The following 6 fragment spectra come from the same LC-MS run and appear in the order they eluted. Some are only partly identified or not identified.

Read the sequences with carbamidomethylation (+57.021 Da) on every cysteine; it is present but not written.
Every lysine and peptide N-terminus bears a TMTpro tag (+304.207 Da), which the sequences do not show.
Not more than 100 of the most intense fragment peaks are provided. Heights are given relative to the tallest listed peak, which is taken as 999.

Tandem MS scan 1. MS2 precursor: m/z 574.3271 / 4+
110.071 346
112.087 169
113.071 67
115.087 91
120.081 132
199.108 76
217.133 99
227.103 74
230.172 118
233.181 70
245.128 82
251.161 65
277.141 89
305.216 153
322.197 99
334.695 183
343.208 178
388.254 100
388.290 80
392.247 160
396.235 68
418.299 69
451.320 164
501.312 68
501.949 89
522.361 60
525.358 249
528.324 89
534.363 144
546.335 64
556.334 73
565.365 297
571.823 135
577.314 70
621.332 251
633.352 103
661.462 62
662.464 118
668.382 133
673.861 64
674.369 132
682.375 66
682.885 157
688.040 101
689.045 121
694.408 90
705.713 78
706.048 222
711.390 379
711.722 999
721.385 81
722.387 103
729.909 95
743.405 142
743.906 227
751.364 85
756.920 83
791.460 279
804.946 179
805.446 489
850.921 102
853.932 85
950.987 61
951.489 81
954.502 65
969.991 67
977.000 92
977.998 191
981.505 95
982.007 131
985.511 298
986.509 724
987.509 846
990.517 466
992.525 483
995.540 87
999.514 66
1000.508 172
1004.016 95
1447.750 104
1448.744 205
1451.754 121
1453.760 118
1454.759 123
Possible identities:
#1 SHRPFVNFGRPEGGK with an M+1 precursor (confident, 99%)
Modified residues: only the fixed ones; Matched intensity: 29%; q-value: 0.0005; Protein match: RNA-binding protein 12B (RBM12B, Q8IXT5)
Fragment assignments:
* 451.320 = y1
* 565.365 = y3
* 694.408 = y4
* 791.460 = y5
* 396.235 = y5²⁺
* 633.352 = y9²⁺
* 682.885 = y10²⁺
* 804.946 = y12²⁺
* 392.247 = b1
* 343.208 = b3²⁺
* 571.823 = b7²⁺
* 674.369 = y10-NH3²⁺
* 668.382 = b3-NH3
* 334.695 = b3-NH3²⁺
* 743.405 = b10-NH3²⁺
* 501.312 = a2
* 110.071 = immonium H
* 112.087 = immonium R-NH3
* 120.081 = immonium F
* 305.216 = tag ion
* 743.906 = b10-NH3²⁺ iso1
* 805.446 = y12²⁺ iso1

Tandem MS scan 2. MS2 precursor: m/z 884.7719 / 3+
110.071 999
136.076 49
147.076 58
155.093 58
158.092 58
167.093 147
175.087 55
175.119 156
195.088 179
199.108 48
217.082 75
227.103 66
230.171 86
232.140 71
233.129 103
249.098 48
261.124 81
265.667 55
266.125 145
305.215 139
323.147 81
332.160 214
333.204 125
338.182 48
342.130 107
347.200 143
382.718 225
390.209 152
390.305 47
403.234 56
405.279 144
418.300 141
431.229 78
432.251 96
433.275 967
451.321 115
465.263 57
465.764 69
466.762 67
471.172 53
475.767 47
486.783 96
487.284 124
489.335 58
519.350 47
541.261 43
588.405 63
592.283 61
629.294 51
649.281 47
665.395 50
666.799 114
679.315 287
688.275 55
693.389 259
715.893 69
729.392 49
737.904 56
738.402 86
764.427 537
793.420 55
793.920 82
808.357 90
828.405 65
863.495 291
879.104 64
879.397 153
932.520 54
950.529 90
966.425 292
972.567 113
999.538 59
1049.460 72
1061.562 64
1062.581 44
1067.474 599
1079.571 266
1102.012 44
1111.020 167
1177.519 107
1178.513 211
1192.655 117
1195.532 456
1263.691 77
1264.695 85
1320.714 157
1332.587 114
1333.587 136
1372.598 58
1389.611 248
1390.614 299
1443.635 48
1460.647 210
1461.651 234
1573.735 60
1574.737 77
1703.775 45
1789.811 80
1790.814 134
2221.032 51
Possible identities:
#1 QPYAVSELAGHQTSAESW[Oxidation]GTGR (probable, 90%)
Modified residues: oxidation on W18; Precursor mass error: +1.4 ppm; Matched intensity: 76%; Protein match: Large ribosomal subunit protein uL4 (RPL4, P36578)
Fragment assignments:
* 175.119 = y1
* 232.140 = y2
* 390.209 = y4
* 592.283 = y5
* 679.315 = y6
* 808.357 = y7
* 879.397 = y8
* 966.425 = y9
* 1067.474 = y10
* 1195.532 = y11
* 1332.587 = y12
* 666.799 = y12²⁺
* 1389.611 = y13
* 1460.647 = y14
* 1573.735 = y15
* 1789.811 = y17
* 433.275 = b1
* 693.389 = b3
* 764.427 = b4
* 863.495 = b5
* 950.529 = b6
* 1079.571 = b7
* 1192.655 = b8
* 1263.691 = b9
* 1320.714 = b10
* 729.392 = b11²⁺
* 793.420 = b12²⁺
* 158.092 = y1-NH3
* 1049.460 = y10-H2O
* 1177.519 = y11-H2O
* 1178.513 = y11-NH3
* 1372.598 = y13-NH3
* 1443.635 = y14-NH3
* 1102.012 = y21-NH3²⁺
* 932.520 = b6-H2O
* 1061.562 = b7-H2O
* 405.279 = a1
* 665.395 = a3
* 167.093 = int(GH-CO)
* 195.088 = int(GH)
* 217.082 = int(SE)
* 233.129 = int(PY-CO)
* 261.124 = int(PY)
* 266.125 = int(HQ)
* 323.147 = int(GHQ)
* 332.160 = int(PYA)
* 431.229 = int(PYAV)
* 110.071 = immonium H
* 136.076 = immonium Y
* 305.215 = tag ion
* 793.920 = b12²⁺ iso1
* 1264.695 = b9 iso1
* 1333.587 = y12 iso1
* 1390.614 = y13 iso1
* 1461.651 = y14 iso1
* 1574.737 = y15 iso1
* 1790.814 = y17 iso1

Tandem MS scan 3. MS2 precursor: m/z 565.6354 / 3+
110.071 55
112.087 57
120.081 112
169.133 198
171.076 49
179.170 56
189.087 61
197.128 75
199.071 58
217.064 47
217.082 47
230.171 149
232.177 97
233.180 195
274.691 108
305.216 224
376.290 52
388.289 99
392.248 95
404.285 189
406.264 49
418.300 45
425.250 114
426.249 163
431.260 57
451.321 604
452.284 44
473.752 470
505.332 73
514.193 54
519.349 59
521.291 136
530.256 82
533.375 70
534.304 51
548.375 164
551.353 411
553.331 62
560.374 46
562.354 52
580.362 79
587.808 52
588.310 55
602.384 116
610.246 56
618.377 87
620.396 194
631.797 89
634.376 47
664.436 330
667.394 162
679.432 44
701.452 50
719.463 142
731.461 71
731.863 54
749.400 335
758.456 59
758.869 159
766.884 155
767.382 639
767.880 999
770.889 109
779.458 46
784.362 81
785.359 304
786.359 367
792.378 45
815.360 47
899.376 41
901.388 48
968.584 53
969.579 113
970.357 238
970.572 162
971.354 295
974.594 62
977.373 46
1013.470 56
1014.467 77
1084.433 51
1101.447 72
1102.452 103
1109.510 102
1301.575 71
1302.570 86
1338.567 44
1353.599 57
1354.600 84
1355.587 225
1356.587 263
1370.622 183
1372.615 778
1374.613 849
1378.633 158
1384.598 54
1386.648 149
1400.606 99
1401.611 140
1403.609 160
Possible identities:
#1 SEIDMNDIK and a sodium ion in place of a proton (+21.982 Da), position not fixed by the fragments (unlikely, 35%)
Fragment assignments:
* 451.321 = y1
* 473.752 = y5²⁺
* 587.808 = y7²⁺
* 392.248 = b1
* 521.291 = b2
* 634.376 = b3
* 749.400 = b4
* 305.216 = tag ion
* 588.310 = y7²⁺ iso1

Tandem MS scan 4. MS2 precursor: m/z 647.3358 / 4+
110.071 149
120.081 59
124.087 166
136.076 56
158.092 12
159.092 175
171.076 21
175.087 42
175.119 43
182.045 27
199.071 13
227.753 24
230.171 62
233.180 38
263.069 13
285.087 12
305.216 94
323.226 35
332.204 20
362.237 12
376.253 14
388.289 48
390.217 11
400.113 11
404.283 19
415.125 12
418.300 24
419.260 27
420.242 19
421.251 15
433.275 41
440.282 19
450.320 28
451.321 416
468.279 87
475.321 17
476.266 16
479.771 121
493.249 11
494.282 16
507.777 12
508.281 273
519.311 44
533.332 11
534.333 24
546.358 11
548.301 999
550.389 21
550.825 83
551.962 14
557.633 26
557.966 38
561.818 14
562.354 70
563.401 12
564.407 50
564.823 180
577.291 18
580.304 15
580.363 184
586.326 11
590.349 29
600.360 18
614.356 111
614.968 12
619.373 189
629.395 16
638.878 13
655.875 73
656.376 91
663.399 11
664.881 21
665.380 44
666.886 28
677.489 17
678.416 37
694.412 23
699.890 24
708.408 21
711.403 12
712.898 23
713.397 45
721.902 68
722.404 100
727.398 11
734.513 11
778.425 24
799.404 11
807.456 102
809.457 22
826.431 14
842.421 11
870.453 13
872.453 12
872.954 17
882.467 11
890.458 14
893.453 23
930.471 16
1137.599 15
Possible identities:
#1 YPIEHGIITNWDDM[Oxidation]EK with an M+1 precursor (probable, 85%)
Modified residues: oxidation on M14; Matched intensity: 38%
Fragment assignments:
* 451.321 = y1
* 580.363 = y2
* 727.398 = y3
* 842.421 = y4
* 468.279 = b1
* 678.416 = b3
* 807.456 = b4
* 614.356 = b8²⁺
* 664.881 = b9²⁺
* 721.902 = b10²⁺
* 872.453 = b12²⁺
* 562.354 = y2-H2O
* 663.399 = y3-CH4SO
* 778.425 = y4-CH4SO
* 893.453 = y5-CH4SO
* 655.875 = b9-H2O²⁺
* 712.898 = b10-H2O²⁺
* 440.282 = a1
* 110.071 = immonium H
* 136.076 = immonium Y
* 159.092 = immonium W
* 305.216 = tag ion
* 656.376 = b9-H2O²⁺ iso1
* 665.380 = b9²⁺ iso1
* 713.397 = b10-H2O²⁺ iso1
* 722.404 = b10²⁺ iso1
* 872.954 = b12²⁺ iso1

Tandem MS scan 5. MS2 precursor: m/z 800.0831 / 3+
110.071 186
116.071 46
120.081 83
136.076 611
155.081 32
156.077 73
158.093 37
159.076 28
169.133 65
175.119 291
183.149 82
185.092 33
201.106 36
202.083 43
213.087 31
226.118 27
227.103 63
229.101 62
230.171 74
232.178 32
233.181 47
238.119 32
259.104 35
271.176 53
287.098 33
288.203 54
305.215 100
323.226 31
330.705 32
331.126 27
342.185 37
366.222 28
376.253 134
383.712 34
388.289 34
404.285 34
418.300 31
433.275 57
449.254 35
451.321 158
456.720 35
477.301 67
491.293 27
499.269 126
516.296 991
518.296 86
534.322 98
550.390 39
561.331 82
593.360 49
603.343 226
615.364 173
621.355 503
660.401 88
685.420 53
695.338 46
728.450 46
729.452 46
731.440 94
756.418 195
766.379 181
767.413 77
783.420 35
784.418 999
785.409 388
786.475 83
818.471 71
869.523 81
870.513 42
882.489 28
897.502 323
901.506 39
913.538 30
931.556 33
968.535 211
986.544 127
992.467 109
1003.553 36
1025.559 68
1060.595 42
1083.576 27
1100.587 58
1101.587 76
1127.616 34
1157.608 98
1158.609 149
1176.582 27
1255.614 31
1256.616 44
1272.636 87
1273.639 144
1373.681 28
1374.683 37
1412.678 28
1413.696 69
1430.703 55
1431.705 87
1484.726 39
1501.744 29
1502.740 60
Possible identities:
#1 ATGSYIAGTN[Deamidated]GNSNGLVPMLR (probable, 90%)
#2 ATGSYIAGTNGN[Deamidated]SNGLVPMLR (unlikely, 5%)
The peaks do not settle the modification site.
Modified residues: deamidation on N10; Precursor mass error: -0.3 ppm; Matched intensity: 64%; Protein match: Ribonucleoside-diphosphate reductase large subunit (RRM1, P23921)
Fragment assignments for the first candidate:
* 175.119 = y1
* 288.203 = y2
* 516.296 = y4
* 615.364 = y5
* 728.450 = y6
* 986.544 = y9
* 1100.587 = y10
* 1157.608 = y11
* 1272.636 = y12
* 1373.681 = y13
* 1430.703 = y14
* 1501.744 = y15
* 376.253 = b1
* 477.301 = b2
* 534.322 = b3
* 621.355 = b4
* 784.418 = b5
* 897.502 = b6
* 968.535 = b7
* 1025.559 = b8
* 158.093 = y1-NH3
* 271.176 = y2-NH3
* 499.269 = y4-NH3
* 882.489 = y8-NH3
* 1255.614 = y12-NH3
* 1413.696 = y14-NH3
* 1484.726 = y15-NH3
* 603.343 = b4-H2O
* 593.360 = a4
* 756.418 = a5
* 159.076 = int(TG)
* 201.106 = int(PM-CO)
* 202.083 = int(NS)
* 229.101 = int(PM)
* 259.104 = int(GNS)
* 287.098 = int(N[Deamidated]GN)
* 331.126 = int(GTN[Deamidated]G)
* 342.185 = int(PML)
* 136.076 = immonium Y
* 305.215 = tag ion
* 1101.587 = y10 iso1
* 1256.616 = y12-NH3 iso1
* 1374.683 = y13 iso1
* 1431.705 = y14 iso1

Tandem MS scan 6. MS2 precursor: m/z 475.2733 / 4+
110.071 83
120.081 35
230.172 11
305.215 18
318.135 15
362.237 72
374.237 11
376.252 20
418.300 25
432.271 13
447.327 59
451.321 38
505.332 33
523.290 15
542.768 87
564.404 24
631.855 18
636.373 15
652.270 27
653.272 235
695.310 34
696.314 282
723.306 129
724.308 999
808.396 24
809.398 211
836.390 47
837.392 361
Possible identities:
#1 ISMPDVDLHLK plus a sodium ion in place of a proton (+21.982 Da), site not determined (possible, 40%)
Fragment assignments:
* 451.321 = y1
* 564.404 = y2
* 631.855 = y8²⁺
* 418.300 = b1
* 505.332 = b2
* 636.373 = b3
* 110.071 = immonium H
* 305.215 = tag ion

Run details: The sample comes from Homo sapiens. The sample: material: cells. The protein sample was treated with trypsin for digestion. Precursor fragmentation: HCD.